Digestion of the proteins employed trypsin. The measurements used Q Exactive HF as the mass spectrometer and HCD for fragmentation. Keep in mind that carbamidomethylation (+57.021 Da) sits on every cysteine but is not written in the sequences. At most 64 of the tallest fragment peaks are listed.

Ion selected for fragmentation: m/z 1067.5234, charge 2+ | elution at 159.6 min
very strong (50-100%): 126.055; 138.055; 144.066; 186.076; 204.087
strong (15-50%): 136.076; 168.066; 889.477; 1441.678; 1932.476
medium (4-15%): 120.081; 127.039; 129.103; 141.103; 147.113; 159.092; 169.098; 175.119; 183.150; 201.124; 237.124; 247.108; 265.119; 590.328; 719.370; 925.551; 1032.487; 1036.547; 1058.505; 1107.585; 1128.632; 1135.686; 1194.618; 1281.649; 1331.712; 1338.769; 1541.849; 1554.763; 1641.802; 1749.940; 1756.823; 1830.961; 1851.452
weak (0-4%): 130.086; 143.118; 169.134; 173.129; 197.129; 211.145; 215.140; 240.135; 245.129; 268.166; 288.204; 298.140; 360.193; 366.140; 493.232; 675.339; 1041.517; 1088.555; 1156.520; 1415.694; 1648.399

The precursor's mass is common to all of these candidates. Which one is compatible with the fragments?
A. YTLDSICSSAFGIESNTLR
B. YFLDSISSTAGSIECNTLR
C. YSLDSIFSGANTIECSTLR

Final answer: A, YTLDSICSSAFGIESNTLR.

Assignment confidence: firm, 99%
Assigned peaks:
175.119,y1
288.204,y2
590.328,y5
719.370,y6
889.477,y8
1036.547,y9
1107.585,y10
1194.618,y11
1281.649,y12
1441.678,y13
1554.763,y14
1641.802,y15
1756.823,y16
265.119,b2
493.232,b4
247.108,b2-H2O
360.193,b3-H2O
675.339,b6-H2O
237.124,a2
1058.505,precursor-H2O++
120.081,F immonium
136.076,Y immonium